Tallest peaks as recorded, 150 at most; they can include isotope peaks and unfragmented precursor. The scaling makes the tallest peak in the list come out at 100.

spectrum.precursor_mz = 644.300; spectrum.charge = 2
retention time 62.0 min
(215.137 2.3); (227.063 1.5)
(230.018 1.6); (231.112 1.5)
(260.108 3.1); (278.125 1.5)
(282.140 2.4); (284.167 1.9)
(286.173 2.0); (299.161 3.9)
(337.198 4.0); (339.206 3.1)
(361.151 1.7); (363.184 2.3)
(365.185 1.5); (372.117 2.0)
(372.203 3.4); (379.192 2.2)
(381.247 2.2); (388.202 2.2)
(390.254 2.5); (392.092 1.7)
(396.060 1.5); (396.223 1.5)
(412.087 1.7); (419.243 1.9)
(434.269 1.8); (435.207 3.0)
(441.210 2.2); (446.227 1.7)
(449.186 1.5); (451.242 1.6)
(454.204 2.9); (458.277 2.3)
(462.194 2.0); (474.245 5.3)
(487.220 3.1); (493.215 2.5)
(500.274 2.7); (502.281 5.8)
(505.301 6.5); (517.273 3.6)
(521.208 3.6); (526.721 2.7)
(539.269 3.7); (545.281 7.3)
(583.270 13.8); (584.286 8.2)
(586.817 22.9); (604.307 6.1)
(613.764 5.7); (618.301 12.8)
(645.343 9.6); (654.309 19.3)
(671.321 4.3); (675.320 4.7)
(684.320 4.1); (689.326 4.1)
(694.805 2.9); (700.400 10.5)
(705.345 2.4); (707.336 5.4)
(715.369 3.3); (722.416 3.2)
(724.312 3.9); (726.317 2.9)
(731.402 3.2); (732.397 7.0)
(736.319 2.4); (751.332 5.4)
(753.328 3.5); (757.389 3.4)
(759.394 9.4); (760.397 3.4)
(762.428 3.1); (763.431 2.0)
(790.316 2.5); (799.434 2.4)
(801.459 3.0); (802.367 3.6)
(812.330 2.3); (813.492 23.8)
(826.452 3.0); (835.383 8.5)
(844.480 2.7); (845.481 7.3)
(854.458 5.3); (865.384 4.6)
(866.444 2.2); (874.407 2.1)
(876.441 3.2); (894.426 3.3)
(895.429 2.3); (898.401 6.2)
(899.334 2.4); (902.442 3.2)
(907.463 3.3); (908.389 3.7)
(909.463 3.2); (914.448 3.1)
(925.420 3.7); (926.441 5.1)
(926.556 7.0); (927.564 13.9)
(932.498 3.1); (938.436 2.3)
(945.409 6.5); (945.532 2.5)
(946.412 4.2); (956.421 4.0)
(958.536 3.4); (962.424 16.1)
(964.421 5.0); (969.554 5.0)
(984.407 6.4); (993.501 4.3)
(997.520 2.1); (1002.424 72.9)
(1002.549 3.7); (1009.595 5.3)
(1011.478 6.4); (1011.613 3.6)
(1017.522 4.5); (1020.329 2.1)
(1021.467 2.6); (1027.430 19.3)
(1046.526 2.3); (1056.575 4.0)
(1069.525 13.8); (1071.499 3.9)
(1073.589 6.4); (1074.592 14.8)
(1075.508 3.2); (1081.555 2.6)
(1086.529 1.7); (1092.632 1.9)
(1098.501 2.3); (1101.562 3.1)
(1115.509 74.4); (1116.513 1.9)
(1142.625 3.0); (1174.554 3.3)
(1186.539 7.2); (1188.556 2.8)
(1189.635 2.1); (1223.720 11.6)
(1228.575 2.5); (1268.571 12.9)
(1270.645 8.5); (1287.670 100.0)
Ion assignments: none
Match: no peptide assigned
Measured neutral mass: 1286.585 Da

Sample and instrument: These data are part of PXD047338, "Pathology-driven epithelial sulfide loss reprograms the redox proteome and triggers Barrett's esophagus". The sample comes from Homo sapiens. Experimental condition: material: esophageal biopsy. Proteolysis was carried out with trypsin. The instrument in this experiment was timsTOF Pro 2.